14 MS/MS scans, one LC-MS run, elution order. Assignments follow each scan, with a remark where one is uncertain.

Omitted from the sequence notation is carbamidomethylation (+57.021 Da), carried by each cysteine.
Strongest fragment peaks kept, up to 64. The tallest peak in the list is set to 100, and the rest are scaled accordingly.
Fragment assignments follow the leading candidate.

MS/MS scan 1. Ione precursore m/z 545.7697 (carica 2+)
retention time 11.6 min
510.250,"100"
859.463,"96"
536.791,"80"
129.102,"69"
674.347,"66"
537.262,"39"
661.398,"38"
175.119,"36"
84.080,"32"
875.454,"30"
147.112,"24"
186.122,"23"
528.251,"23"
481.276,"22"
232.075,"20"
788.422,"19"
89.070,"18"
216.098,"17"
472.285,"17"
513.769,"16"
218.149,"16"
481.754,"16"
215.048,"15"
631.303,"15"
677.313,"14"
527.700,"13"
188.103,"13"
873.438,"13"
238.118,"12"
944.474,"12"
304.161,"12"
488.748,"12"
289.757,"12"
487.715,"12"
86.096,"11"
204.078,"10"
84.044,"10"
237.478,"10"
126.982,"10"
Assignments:
- 175.119: y1 +R
- 304.161: y2 +E
- 674.347: y5 +QEI
- 859.463: y7 +GK
- 510.250: y8++ +C
- 232.075: b2 +AC
- 204.078: a2
- 84.044: immonium E-H2O
- 84.080: immonium K-NH3
- 86.096: immonium L/I
Ranking:
#1 ACGKQEIER [fairly confident]
Mods: only the fixed ones; Intensity explained: 38%; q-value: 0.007; Neutral mass: 1089.525 Da; Residues whose order the peaks leave open: G3-K4, Q5-I7

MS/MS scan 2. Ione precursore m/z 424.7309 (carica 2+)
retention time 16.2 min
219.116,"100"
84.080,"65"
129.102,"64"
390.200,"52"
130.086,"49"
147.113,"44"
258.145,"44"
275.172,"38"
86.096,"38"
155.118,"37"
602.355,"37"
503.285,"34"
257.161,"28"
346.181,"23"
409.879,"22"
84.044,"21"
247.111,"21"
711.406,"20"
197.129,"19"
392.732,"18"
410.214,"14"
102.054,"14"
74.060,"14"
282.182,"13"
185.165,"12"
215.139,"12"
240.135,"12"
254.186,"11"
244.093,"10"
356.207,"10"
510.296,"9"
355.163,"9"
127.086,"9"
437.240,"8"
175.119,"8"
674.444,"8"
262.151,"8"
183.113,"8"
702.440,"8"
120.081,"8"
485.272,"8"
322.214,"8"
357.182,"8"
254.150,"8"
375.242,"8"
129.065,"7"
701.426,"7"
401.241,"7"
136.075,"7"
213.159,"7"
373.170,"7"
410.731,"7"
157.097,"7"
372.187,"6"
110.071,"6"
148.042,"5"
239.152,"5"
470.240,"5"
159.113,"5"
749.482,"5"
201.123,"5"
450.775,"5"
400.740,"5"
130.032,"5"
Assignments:
- 147.113: y1 +K
- 390.200: y4 +GGE
- 503.285: y5 +I
- 602.355: y6 +V
- 701.426: y7 +V
- 247.111: b2 +M[Oxidation]V
- 346.181: b3 +V
- 129.102: y1-H2O
- 130.086: y1-NH3
- 258.145: y2-H2O
- 372.187: y4-H2O
- 373.170: y4-NH3
- 485.272: y5-H2O
- 183.113: b2-CH4SO
- 282.182: b3-CH4SO
- 219.116: a2
- 392.732: parent-CH4SO++
- 185.165: int(VI-CO)
- 213.159: int(VI)
- 244.093: int(GGE)
- 84.044: immonium E-H2O
- 84.080: immonium K-NH3
- 86.096: immonium L/I
- 102.054: immonium E
Ranking:
#1 M[Oxidation]VVIGGEK [tentative]
#2 M[Oxidation]VVDIQK [doubtful]
Neutral mass: 847.447 Da

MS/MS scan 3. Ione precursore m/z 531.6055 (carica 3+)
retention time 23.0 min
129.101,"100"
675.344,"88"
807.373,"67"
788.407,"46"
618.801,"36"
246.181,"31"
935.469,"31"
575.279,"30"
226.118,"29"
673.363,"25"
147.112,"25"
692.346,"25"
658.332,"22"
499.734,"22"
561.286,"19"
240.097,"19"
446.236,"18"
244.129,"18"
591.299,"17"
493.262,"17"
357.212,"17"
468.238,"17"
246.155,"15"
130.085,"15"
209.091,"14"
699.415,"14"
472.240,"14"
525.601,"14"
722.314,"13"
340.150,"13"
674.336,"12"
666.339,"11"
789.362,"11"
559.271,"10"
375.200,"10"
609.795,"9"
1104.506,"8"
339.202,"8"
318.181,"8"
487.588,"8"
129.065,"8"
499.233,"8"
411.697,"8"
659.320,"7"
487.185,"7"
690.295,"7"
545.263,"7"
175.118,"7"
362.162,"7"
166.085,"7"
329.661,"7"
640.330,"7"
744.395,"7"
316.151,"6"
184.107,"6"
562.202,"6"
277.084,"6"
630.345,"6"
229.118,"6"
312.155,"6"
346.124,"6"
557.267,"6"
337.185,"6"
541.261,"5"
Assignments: none made
Ranking: unknown
Neutral mass: 1591.795 Da

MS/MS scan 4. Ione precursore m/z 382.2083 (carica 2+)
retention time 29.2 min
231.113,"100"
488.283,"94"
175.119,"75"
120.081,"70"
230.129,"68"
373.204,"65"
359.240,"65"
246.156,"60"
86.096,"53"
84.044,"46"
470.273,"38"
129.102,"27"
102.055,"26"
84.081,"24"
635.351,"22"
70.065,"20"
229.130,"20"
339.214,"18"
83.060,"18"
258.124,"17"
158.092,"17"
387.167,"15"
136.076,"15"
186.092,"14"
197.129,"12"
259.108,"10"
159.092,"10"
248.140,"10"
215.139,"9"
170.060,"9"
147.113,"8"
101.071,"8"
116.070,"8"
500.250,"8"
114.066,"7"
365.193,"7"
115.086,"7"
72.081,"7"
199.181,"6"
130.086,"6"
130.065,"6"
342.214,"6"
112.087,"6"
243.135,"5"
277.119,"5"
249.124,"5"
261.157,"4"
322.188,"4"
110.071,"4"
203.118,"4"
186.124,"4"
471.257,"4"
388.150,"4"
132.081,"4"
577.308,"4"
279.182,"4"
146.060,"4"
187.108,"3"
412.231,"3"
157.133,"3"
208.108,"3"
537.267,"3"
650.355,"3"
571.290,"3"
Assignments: none made
Ranking: unassigned
Neutral mass: 762.402 Da

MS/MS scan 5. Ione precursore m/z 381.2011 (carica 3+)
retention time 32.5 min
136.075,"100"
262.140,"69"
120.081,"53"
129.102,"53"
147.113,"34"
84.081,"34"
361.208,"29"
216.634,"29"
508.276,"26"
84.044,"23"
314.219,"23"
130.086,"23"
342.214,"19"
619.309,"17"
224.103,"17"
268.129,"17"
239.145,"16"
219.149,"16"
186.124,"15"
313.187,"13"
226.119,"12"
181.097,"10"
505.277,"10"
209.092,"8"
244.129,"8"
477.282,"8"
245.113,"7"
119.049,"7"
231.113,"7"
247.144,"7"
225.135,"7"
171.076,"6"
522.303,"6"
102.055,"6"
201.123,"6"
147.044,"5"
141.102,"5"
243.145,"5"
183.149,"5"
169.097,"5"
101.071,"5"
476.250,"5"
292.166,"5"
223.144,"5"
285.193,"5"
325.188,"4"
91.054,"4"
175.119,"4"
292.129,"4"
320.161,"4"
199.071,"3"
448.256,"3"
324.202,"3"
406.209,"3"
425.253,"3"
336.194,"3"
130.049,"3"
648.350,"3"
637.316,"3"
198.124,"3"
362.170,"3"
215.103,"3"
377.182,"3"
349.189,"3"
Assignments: none made
Ranking: no confident match
Neutral mass: 1140.581 Da
Part of the spectrum fits: GKGVYQFVDK, charge 3, m/z 380.87; its peaks: y1 147.113, b2 186.124, b3 243.145, y2 262.140, b4 342.214, y3 361.208, b5 505.277, y4 508.276

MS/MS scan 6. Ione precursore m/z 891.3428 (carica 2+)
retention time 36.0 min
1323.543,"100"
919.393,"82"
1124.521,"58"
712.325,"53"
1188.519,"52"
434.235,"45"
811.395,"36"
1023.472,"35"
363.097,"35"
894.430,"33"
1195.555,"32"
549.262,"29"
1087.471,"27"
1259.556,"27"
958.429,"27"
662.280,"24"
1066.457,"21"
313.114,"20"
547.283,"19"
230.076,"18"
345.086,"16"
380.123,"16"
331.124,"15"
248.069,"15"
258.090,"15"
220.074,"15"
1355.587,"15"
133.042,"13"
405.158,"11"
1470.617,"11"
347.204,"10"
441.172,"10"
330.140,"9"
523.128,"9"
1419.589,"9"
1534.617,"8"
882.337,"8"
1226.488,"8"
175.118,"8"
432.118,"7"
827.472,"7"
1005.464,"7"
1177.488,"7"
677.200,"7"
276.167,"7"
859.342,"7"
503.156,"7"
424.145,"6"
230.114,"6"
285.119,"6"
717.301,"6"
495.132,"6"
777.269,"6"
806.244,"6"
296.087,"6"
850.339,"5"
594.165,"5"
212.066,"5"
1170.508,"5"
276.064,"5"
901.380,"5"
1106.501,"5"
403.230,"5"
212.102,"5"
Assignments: none made
Ranking: unidentified
Neutral mass: 1780.671 Da

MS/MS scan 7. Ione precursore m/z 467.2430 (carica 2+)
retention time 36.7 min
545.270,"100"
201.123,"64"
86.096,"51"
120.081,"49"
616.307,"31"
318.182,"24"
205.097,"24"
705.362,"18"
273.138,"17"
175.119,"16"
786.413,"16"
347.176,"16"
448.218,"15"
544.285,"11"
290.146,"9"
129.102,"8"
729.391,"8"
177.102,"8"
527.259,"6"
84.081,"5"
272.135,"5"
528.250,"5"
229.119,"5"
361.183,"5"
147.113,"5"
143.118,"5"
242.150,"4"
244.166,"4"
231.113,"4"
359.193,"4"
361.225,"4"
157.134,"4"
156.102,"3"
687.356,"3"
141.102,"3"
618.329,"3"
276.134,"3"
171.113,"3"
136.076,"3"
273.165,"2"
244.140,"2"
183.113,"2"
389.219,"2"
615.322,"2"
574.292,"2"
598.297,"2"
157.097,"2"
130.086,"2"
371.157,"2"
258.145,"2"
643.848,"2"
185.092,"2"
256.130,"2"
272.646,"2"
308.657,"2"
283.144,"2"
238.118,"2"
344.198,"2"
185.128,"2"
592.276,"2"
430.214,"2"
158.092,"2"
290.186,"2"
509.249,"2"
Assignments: none made
Ranking: unassigned
Neutral mass: 932.471 Da

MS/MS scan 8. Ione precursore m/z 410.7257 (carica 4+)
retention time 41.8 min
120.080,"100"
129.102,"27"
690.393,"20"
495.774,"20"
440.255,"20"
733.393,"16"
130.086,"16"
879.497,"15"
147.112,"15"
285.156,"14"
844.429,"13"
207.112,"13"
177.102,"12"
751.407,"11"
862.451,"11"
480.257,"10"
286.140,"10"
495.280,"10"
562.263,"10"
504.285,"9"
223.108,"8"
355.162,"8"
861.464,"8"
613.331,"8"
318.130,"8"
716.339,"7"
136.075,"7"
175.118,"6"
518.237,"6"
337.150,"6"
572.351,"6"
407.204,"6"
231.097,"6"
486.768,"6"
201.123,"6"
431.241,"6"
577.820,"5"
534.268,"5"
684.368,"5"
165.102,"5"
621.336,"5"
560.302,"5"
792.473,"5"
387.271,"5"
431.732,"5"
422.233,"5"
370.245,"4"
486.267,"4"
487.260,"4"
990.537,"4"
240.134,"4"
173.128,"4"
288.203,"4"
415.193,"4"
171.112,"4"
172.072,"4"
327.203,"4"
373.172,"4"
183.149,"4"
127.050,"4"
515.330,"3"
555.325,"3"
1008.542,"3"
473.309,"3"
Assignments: none made
Ranking: unassigned
Neutral mass: 1638.874 Da

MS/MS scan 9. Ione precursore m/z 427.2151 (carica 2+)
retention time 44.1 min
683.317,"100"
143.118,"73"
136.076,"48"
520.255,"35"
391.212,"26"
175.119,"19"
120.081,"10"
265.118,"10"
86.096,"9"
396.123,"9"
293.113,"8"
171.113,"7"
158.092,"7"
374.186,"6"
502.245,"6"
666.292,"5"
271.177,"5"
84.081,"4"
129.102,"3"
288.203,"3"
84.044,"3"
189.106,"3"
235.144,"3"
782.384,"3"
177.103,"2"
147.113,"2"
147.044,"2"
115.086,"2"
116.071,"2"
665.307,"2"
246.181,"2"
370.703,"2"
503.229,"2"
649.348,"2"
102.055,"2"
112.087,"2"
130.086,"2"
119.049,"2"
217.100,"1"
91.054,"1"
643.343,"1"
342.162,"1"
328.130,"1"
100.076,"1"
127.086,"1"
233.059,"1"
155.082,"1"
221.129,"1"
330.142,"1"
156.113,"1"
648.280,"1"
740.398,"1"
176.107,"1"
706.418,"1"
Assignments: none made
Ranking: no reliable match
Neutral mass: 852.416 Da

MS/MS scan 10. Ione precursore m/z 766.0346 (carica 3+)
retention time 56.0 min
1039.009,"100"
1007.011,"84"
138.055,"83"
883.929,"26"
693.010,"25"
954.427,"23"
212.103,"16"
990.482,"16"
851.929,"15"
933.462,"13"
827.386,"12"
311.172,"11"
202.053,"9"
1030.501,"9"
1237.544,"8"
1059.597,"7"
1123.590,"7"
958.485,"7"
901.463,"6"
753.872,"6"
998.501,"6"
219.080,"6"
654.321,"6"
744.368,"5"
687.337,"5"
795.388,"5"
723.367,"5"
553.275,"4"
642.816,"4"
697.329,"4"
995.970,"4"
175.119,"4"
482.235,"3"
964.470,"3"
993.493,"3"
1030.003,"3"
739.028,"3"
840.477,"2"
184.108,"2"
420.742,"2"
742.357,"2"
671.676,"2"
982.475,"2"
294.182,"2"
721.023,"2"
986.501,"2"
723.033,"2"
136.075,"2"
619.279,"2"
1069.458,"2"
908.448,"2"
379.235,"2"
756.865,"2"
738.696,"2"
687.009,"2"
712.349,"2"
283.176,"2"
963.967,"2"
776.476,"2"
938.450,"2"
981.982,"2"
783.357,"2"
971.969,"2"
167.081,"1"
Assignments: none made
Ranking: unknown
Neutral mass: 2295.082 Da
Part of the spectrum fits: AM[Oxidation]PNVLM[Oxidation]LRPADGNETAGSYR, charge 3, m/z 765.70; its peaks: y1 175.119, b2 219.080, y4 482.235, y5 553.275, y6 654.321, y9 954.427, y10 1069.458, y12 1237.544

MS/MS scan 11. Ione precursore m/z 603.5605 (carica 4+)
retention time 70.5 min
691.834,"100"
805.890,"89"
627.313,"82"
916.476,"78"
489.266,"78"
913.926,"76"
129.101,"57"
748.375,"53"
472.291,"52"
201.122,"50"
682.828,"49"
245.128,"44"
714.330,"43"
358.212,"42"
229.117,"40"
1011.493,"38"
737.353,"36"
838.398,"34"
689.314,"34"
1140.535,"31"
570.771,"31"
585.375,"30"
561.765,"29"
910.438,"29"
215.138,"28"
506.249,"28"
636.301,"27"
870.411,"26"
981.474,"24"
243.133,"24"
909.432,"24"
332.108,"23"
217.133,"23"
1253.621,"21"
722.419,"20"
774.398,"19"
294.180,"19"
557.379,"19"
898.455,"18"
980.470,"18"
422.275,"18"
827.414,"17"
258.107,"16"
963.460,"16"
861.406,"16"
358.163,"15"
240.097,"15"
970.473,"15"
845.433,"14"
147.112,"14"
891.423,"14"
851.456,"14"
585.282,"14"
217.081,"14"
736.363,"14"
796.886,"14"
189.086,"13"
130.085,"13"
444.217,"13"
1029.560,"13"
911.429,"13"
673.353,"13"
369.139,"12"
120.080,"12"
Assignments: none made
Ranking: unidentified
Neutral mass: 2410.213 Da
Part of the spectrum fits: LDVEQELAATTM[Oxidation]PSSAK, charge 3, m/z 602.96; its peaks: y1 147.112, b2 229.117, y5 489.266, y6 636.301, b6 714.330, y7 737.353, b7 827.414, y8 838.398, b8 898.455, y9 909.432, y10 980.470

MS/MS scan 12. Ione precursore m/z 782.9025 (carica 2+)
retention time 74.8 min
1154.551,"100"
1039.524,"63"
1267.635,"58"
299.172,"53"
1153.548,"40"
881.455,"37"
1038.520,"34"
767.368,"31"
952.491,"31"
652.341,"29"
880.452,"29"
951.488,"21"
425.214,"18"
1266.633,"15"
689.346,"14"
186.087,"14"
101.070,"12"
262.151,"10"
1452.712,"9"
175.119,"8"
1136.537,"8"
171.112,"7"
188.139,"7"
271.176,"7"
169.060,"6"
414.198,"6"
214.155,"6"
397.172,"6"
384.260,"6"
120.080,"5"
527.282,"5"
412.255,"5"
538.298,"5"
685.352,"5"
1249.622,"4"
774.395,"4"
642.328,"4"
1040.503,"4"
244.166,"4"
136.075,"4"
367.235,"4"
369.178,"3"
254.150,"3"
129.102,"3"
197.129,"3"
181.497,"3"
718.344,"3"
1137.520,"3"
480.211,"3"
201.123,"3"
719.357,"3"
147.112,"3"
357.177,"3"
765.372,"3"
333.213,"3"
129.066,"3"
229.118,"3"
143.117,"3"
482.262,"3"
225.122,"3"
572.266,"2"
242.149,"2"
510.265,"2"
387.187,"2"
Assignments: none made
Ranking: unidentified
Neutral mass: 1563.790 Da

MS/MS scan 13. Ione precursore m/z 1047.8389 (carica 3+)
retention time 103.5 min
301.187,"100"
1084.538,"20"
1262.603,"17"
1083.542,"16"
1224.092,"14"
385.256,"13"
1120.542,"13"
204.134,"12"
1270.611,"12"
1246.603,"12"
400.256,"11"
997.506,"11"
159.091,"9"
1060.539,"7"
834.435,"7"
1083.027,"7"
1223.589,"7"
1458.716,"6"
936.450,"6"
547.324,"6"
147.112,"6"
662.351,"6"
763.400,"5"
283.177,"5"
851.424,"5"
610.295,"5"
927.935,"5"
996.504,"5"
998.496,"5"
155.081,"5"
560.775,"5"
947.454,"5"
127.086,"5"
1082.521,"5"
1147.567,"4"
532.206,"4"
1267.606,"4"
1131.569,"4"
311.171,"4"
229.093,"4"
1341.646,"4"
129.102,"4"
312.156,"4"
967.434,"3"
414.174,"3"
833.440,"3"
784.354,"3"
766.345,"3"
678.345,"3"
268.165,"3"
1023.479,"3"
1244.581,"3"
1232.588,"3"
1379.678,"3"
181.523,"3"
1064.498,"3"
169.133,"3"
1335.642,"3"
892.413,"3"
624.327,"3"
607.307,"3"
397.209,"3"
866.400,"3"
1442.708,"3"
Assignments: none made
Ranking: no peptide assigned
Neutral mass: 3140.495 Da
Part of the spectrum fits: GPLENLADHLSDPVNNNAWSYATNFVPGK, charge 3, m/z 1047.51; its peaks: y1 147.112, b2 155.081, y2 204.134, b3 268.165, y3 301.187, b4 397.209, y4 400.256, y5 547.324, b9 947.454, b10 1060.539, y10 1083.542, b11 1147.567, b12 1262.603, b14 1458.716

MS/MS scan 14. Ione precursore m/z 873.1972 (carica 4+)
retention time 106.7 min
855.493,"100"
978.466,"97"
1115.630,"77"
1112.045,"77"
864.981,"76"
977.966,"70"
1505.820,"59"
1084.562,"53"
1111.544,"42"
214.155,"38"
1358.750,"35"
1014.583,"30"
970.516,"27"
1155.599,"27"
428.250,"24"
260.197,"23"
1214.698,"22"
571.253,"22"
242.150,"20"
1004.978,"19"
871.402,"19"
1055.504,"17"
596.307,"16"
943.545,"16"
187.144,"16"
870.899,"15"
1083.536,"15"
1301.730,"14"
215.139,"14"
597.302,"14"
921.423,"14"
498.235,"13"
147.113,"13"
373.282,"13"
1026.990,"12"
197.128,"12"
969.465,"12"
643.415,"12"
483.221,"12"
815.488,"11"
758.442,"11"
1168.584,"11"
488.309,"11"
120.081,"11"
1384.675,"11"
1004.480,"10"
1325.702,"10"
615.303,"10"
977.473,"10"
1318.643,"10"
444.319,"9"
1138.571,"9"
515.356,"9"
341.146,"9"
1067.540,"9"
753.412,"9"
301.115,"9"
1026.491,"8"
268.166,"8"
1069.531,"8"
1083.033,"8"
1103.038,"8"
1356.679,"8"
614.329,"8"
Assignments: none made
Ranking: unidentified
Neutral mass: 3488.760 Da
Part of the spectrum fits: QIFGSVTAQDLVDIIK, charge 2, m/z 873.99; its peaks: y1 147.113, b2 242.150, y2 260.197, y3 373.282, y4 488.309, y7 815.488, y8 943.545, y9 1014.583, y10 1115.630, y11 1214.698, y12 1301.730, y13 1358.750, y14 1505.820

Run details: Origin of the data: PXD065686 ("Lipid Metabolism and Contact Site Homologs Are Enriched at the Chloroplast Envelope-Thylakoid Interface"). Source species: Lathyrus oleraceus. Recorded for this sample: material: chloroplast membrane fraction; extract: sucrose gradient membrane fraction, in-gel tryptic digest. Proteins were subjected to digestion with trypsin. MS instrument: Orbitrap Eclipse.